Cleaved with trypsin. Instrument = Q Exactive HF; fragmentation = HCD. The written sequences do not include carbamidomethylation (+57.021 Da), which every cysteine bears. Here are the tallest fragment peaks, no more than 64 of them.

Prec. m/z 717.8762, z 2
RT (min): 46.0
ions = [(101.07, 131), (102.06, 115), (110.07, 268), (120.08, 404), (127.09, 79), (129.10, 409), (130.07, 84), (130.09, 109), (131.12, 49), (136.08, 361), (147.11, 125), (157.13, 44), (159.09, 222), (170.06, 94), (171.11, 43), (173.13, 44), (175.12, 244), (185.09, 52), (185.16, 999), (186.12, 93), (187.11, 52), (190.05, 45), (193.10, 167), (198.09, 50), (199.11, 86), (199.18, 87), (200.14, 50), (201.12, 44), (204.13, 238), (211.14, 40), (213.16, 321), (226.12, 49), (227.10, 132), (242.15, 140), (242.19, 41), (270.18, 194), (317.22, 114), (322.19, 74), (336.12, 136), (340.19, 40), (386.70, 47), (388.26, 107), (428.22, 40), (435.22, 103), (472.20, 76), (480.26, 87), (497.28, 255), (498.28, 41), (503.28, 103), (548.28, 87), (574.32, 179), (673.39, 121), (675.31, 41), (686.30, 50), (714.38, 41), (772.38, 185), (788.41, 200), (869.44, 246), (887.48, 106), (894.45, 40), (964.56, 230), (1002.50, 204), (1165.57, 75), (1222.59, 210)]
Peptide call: LVGYDVDVADAIGK, high
Modifications: none
Theoretical neutral mass: 1433.7402 Da
Mass error: -1.6 ppm
Bonds covered: 12 of 13
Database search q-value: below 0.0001
Observed mass: 1433.738 Da
Residues the ladder does not order: L1-V2
Fragment assignments: y1-H2O = 129.10, y1-NH3 = 130.09, imm. Y = 136.08, y1 = 147.11, int VA = 171.11, a2 = 185.16, y2-H2O = 186.12, y2-NH3 = 187.11, y2 = 204.13, b2 = 213.16, int AIG = 242.15, a3 = 242.19, b3 = 270.18, y3 = 317.22, int GYD = 336.12, y4 = 388.26, y5 = 503.28, y6 = 574.32, y7 = 673.39, y8 = 788.41, y9 = 887.48, y10 = 1002.50, y11 = 1165.57, y12 = 1222.59